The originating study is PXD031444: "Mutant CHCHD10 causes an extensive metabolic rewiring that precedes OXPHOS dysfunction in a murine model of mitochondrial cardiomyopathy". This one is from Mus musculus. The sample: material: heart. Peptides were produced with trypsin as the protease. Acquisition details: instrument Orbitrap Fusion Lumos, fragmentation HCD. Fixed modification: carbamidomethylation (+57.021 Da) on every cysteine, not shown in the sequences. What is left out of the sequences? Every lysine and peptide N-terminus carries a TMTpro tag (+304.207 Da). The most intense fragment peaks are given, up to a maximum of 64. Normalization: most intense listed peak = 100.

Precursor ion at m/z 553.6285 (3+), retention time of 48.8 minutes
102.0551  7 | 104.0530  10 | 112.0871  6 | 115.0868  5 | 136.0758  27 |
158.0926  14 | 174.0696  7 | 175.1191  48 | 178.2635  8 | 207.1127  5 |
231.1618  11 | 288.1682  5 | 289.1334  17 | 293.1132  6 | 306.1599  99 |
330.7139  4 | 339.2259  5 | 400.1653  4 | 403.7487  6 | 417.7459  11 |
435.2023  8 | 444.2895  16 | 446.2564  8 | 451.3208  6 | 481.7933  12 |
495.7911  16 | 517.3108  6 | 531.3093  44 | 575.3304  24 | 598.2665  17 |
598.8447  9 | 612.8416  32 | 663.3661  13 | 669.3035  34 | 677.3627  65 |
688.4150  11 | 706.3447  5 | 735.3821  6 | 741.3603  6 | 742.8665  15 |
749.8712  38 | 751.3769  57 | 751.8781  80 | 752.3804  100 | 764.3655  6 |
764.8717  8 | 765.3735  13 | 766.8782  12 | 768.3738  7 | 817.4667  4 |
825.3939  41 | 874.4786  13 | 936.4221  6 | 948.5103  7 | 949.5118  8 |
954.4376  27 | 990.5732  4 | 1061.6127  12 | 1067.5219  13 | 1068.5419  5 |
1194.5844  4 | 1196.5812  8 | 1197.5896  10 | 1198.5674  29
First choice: RMIEGVAYEMR
ID confidence: firm, 99%
Modified residues: only the fixed ones
Elemental formula: C65[13C]7H120N18[15N]2O20S2
Theoretical neutral mass: 1657.8605 Da
Precursor error: +1.9 ppm
Matched intensity: 58%
Bond coverage: 10 of 10
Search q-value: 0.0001
Protein's organism: Mus musculus
Precursor neutral mass: 1657.864 Da
Order not shown by the fragments: none
Assigned peaks: 102.0551 -> imm. E | 104.0530 -> imm. M | 112.0871 -> imm. R-NH3 | 136.0758 -> imm. Y | 158.0926 -> y1-NH3 | 175.1191 -> y1 | 231.1618 -> b1++ | 288.1682 -> b2-NH3++ | 289.1334 -> y2-NH3 | 293.1132 -> YE internal | 306.1599 -> y2 | 417.7459 -> b4++ | 435.2023 -> y3 | 446.2564 -> b5++ | 495.7911 -> b6++ | 531.3093 -> b7++ | 575.3304 -> b2-NH3 | 598.2665 -> y4 | 612.8416 -> b8++ | 669.3035 -> y5 | 677.3627 -> b9++ | 688.4150 -> b3-NH3 | 768.3738 -> y6 | 825.3939 -> y7 | 874.4786 -> b5-NH3 | 936.4221 -> y8-H2O | 954.4376 -> y8 | 990.5732 -> b6 | 1061.6127 -> b7 | 1067.5219 -> y9 | 1198.5674 -> y10